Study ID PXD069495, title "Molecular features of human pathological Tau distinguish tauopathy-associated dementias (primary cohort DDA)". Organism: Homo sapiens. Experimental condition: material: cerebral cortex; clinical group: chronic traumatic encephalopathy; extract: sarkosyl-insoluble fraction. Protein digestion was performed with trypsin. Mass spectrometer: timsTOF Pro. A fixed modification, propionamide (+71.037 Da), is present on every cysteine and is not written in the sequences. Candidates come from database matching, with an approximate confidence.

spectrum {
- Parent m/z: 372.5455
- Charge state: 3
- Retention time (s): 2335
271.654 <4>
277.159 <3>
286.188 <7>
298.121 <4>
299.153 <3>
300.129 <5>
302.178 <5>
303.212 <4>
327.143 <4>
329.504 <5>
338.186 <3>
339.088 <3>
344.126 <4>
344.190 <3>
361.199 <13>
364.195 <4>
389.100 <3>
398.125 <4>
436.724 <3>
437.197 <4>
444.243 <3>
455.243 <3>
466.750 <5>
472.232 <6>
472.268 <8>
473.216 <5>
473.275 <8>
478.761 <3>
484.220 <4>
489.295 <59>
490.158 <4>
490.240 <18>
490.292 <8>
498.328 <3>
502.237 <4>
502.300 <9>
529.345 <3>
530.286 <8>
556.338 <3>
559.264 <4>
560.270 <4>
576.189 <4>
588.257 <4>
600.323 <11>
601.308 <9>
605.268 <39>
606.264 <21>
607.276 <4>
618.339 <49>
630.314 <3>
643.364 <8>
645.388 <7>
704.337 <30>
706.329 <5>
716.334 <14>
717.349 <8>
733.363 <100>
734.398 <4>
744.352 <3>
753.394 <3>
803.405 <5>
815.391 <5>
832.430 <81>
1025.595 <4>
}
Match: LAVVDEWRK
Confidence: 99%
Not ruled out: n/a
Formula: C51H82N14O14
Monoisotopic mass: 1114.6135 Da
Precursor error: +1.1 ppm
Bond coverage: 5 of 8
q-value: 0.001
Assigned peaks: {"286.188": "y(2)-NH3", "303.212": "y(2)", "472.232": "EWR internal", "472.268": "y(3)-NH3", "489.295": "y(3)", "600.323": "y(4)-H2O", "601.308": "y(4)-NH3", "618.339": "y(4)", "716.334": "y(5)-NH3", "733.363": "y(5)", "815.391": "y(6)-NH3", "832.430": "y(6)"}